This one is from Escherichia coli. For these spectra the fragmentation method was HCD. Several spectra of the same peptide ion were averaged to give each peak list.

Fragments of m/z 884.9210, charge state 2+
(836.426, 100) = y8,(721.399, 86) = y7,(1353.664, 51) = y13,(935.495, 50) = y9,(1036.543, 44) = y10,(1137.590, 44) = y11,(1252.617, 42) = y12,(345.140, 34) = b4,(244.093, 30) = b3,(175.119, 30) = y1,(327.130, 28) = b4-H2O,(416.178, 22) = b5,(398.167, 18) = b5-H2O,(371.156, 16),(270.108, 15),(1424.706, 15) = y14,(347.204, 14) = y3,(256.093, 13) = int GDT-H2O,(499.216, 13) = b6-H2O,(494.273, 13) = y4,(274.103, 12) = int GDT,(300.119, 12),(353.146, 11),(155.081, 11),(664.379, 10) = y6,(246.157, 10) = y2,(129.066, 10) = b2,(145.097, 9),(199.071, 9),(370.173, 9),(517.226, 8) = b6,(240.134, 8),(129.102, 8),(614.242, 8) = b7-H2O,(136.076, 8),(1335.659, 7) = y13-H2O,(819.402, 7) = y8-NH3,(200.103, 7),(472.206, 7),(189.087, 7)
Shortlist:
1. AGDTATDTTVN(+0.98)GGLFTAR, probability 0.99
Modified residues: deamidation on N11
Calculated monoisotopic mass: 1767.8275 Da
Matched intensity: 84%
Bond coverage: 15 of 17
Source protein: Antigen 43 (flu, P39180)
Organism: Escherichia coli
Order not fixed by the main ion series: A1-G2, G13-L14